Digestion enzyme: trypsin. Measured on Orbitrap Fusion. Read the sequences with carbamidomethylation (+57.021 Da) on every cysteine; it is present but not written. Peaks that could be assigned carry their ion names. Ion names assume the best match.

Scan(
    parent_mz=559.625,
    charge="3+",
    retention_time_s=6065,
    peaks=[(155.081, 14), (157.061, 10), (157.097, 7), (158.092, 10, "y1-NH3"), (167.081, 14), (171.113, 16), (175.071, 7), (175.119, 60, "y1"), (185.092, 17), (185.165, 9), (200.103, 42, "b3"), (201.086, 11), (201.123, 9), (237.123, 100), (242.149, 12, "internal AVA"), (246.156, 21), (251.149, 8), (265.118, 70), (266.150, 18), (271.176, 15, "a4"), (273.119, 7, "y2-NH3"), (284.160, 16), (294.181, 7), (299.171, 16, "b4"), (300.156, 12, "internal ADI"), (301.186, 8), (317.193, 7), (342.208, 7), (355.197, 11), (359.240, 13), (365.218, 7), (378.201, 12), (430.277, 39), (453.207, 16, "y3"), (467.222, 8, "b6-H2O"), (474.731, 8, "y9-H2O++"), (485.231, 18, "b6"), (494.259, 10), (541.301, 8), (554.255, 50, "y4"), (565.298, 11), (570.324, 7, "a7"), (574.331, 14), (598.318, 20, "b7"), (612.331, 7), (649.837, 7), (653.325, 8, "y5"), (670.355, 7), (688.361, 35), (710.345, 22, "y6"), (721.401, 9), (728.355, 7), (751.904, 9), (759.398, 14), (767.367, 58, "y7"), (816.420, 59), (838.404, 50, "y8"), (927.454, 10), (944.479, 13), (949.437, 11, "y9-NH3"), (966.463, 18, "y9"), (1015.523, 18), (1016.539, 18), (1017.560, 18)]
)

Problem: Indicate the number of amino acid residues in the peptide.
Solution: 17 residues long.

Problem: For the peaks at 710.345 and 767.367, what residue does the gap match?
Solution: The residue matching the gap of 57.022 is glycine (G), residue mass 57.021.

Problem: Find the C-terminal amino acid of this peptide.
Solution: R, arginine.

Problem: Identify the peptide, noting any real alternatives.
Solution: AGAVADILQAGGVTYDR 0.99
Probable co-eluting peptide: TYIPSVAQGAEEALAR (3+, m/z 559.29): 246.156 = y2 | 265.118 = b2 | 359.240 = y3 | 378.201 = b3 | 430.277 = y4 | 688.361 = y6 | 759.398 = y7 | 816.420 = y8 | 944.479 = y9